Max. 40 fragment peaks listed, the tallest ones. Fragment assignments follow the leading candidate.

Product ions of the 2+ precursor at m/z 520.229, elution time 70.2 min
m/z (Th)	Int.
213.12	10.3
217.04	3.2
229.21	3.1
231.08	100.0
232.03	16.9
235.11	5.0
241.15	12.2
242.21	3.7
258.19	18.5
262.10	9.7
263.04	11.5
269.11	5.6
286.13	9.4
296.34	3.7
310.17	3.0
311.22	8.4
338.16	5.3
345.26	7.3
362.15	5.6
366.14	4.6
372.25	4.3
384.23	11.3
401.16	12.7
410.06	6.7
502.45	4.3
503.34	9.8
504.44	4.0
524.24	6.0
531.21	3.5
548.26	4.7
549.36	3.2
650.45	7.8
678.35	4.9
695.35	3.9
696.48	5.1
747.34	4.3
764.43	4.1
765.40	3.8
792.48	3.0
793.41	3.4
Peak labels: 231.08 = y2+ | 345.26 = y3+ | 286.13 = b2+ | 401.16 = b3+ | 548.26 = b4+ | 695.35 = b5+ | 213.12 = y2-H2O+ | 258.19 = a2+
Peptide call: WVDFFNPD [firm]
PTMs: none | Explained intensity: 47% | Bonds covered: 5 of 7 | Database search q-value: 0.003 | Measured neutral mass: 1038.443 Da | Specificity: one end was not made by the enzyme | Order not fixed by the main ion series: W1-V2, P7-D8

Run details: Species of origin: Arabidopsis thaliana. Experimental condition: genotype: DCS4 overexpression (Flag tag); treatment: immunoprecipitation bait DCS4 (Flag tag). Proteolytic enzyme: trypsin. Instrument and fragmentation method: Orbitrap Fusion, HCD. Fragment m/z values are accurate only to about 0.5.